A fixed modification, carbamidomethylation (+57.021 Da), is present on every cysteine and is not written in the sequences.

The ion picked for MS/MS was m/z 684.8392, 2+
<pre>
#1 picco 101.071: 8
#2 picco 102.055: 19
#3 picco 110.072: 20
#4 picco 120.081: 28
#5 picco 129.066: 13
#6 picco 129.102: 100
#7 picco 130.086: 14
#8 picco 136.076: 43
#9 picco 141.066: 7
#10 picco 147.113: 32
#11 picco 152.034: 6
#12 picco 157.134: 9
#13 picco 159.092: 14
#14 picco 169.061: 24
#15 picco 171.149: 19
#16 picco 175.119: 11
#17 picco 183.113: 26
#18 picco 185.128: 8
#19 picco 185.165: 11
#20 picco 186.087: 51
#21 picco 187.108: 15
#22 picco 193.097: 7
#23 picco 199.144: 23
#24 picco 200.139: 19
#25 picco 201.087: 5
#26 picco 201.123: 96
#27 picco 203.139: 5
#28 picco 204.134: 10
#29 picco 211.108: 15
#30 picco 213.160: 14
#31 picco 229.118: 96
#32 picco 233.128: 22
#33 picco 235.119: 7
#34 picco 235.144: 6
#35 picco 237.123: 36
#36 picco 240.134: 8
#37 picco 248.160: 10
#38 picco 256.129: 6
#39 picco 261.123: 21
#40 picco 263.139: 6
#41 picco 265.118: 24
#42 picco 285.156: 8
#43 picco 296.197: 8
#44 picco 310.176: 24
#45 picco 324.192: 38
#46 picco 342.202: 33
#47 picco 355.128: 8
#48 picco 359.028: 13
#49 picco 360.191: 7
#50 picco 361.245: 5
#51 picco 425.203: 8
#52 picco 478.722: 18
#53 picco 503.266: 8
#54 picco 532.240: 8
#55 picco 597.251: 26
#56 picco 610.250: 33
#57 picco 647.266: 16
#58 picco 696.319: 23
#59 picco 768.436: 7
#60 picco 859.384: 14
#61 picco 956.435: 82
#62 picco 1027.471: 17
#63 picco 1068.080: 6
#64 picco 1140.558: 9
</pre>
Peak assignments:
102.06,a_1
129.10,y_1-H2O
130.09,y_1-NH3
136.08,imm. Y
147.11,y_1
157.13,internal LA-CO
185.13,internal LA
185.17,internal VL-CO
201.12,a_2
211.11,b_2-H2O
213.16,internal VL
229.12,b_2
233.13,internal PY-CO
235.14,internal YV-CO
261.12,internal PY
263.14,internal YV
310.18,y_2
324.19,b_3-H2O
342.20,b_3
360.19,internal PYV
425.20,y_3
478.72,y_8^2+
532.24,internal PYVGD
597.25,y_5
647.27,internal PYVGDD
696.32,y_6
859.38,y_7
956.44,y_8
1027.47,y_9
1140.56,y_10
Ranking:
1. EVLAPYVGDDYK (confidence 99%)
PTMs: none
Calculated mass: 1367.6609 Da
Precursor mass error: +2.2 ppm
Cleavages seen: 9 of 11
Species: Coprothermobacter proteolyticus

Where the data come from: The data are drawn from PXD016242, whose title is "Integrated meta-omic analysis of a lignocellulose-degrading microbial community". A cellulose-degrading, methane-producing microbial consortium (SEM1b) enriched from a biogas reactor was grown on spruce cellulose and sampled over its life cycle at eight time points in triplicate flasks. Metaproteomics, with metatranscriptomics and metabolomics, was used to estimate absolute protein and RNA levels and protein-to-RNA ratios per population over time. Sample details: organism: SEM1b microbial consortium (Ruminiclostridium thermocellum, Coprothermobacter proteolyticus, Methanothermobacter thermautotrophicus and others); material: cells from culture; medium: spruce cellulose medium; time: 23 h. The peptides come from proteins digested with trypsin. Run on Q Exactive, fragmented with HCD.